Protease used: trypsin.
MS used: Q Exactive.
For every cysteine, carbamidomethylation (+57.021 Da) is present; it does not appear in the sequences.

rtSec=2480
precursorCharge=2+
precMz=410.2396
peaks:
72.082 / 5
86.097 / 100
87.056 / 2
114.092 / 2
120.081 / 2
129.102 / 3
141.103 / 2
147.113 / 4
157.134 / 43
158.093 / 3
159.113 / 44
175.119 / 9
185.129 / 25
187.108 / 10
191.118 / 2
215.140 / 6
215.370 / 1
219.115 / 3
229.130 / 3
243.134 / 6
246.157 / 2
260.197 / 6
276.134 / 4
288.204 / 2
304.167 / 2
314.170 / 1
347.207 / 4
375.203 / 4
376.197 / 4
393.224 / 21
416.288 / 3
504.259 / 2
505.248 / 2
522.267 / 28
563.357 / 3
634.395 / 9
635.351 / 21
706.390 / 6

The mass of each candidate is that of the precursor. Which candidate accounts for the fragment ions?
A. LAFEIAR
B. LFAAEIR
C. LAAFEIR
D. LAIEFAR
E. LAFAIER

D (LAIEFAR). For the b and y ions, the match counts are 5 for A, 3 for B, 5 for C, 7 for D and 5 for E.

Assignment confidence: 99%
Peaks accounted for:
immonium L/I: 86.097
immonium F: 120.081
a2: 157.134
y1-NH3: 158.093
y1: 175.119
b2: 185.129
FA-CO internal: 191.118
IE-CO internal: 215.140
FA internal: 219.115
y2-NH3: 229.130
IE internal: 243.134
y2: 246.157
AIE internal: 314.170
y3-NH3: 376.197
y3: 393.224
y4-H2O: 504.259
y4: 522.267
y5: 635.351
y6: 706.390